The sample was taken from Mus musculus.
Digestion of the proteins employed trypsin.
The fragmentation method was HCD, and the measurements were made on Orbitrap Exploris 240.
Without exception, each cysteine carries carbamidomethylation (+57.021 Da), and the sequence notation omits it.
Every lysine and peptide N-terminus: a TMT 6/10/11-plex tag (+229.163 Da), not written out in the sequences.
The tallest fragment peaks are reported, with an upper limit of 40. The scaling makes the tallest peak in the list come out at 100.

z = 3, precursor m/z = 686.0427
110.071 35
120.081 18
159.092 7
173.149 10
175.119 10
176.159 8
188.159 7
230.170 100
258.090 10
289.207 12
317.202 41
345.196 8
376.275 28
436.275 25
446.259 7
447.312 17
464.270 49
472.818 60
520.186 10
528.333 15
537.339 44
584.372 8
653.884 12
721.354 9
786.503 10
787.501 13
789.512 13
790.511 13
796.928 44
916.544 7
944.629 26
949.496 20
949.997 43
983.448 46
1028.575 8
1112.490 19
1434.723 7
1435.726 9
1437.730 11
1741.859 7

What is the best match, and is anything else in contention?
{"SFPCFDEPNKK": "99%"}

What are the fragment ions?
120.081 imm F, 230.170 whole tag, 258.090 int. PC, 289.207 a1+, 317.202 b1+, 376.275 y1+, 436.275 a2+, 446.259 b2-H2O+, 464.270 b2+, 472.818 y4++, 520.186 int. PCFD, 528.333 y5-H2O++, 537.339 y5++, 721.354 b4+, 796.928 y9++, 944.629 y4+, 983.448 b6+, 1112.490 b7+

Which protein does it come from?
Glutamyl aminopeptidase (Enpep, P16406), residues 222 to 232.

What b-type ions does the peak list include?
b1, b2, b4, b6 and b7.